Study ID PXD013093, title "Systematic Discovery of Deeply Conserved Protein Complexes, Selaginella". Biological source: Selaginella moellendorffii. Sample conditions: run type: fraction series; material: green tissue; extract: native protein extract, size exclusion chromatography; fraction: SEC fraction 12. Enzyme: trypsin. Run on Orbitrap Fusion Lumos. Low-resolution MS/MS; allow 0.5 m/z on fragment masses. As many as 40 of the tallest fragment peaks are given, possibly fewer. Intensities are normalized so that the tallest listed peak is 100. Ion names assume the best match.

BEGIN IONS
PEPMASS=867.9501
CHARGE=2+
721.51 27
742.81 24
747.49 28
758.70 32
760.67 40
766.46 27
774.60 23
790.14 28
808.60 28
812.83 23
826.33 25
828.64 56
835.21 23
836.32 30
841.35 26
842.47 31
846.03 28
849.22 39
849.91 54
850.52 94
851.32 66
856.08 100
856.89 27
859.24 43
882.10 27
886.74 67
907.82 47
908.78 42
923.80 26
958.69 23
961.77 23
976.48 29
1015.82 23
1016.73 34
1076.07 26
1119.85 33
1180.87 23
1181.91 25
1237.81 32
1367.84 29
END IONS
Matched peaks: 760.67 = y7, 907.82 = y8 +F, 1180.87 = y10 +SW, 1237.81 = y11 +G, 828.64 = b8, 859.24 = p-H2O 2+
Putative peptide: LAAIEGSWFGAWGLEK
Assignment confidence: strong, 90%
Next best: none
Modifications: none
Elemental formula: C83H119N19O22
Theoretical neutral mass: 1733.8777 Da
Share of listed intensity explained: 17%
Order taken from the database: L1-E5, S7-W8, G10-K16